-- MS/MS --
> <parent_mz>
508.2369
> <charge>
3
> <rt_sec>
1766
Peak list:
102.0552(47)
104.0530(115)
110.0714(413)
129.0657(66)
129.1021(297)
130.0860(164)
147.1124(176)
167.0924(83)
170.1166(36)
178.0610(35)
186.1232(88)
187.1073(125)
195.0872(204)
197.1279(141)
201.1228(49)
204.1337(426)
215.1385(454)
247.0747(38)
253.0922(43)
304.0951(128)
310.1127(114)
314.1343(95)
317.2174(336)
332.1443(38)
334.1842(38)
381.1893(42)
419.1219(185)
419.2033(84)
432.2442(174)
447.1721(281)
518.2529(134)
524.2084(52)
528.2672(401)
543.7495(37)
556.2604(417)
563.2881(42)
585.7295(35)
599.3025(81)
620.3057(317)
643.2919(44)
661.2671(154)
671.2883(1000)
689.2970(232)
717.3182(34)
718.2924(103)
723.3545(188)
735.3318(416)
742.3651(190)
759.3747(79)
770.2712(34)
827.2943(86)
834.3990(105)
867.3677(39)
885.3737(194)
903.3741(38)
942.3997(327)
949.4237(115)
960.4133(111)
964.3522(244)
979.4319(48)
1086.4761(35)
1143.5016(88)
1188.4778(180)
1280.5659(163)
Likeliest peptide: EIHGHDVDGMDLGK (very high)
Modifications: none | Molecular formula: C63H99N19O23S | Monoisotopic mass: 1521.6882 Da | Mass error: +0.4 ppm | Intensity explained: 74% | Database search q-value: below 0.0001 | Protein: Myozenin-2 (Myoz2, Q9JJW5) | Protein's organism: Mus musculus | Measured neutral mass: 1521.689 Da
Fragment annotation: 102.0552 (a1); 104.0530 (Imm-M); 110.0714 (Imm-H); 129.1021 (y1-H2O); 130.0860 (y1-NH3); 147.1124 (y1); 167.0924 (internal HG-CO); 186.1232 (y2-H2O); 187.1073 (y2-NH3); 195.0872 (internal HG); 204.1337 (y2); 215.1385 (a2); 247.0747 (internal MD); 253.0922 (internal HD); 304.0951 (internal DGM); 310.1127 (internal GHD); 317.2174 (y3); 332.1443 (internal HGH); 419.1219 (internal DGMD); 419.2033 (b4-H2O); 432.2442 (y4); 447.1721 (internal HGHD); 543.7495 (y10 2+); 556.2604 (b5-H2O); 563.2881 (y5); 620.3057 (y6); 671.2883 (b6-H2O); 689.2970 (b6); 717.3182 (y7-H2O); 735.3318 (y7); 834.3990 (y8); 942.3997 (b9-H2O); 949.4237 (y9); 960.4133 (b9); 1086.4761 (y10); 1143.5016 (y11); 1188.4778 (b11-H2O); 1280.5659 (y12)

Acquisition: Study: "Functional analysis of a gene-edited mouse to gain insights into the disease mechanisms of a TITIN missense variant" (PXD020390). Organism: Mus musculus. The study characterises a CRISPR-edited mouse carrying the titin A178D missense variant, which is linked to non-compaction and dilated cardiomyopathy, to find the disease mechanism. Unsupervised proteomics compared hearts from wild-type and homozygous A178D littermates, with the myofilament and cytoplasmic protein fractions analysed separately. Experimental condition: material: heart. The sample was digested using trypsin. Mass spectrometer: Q Exactive.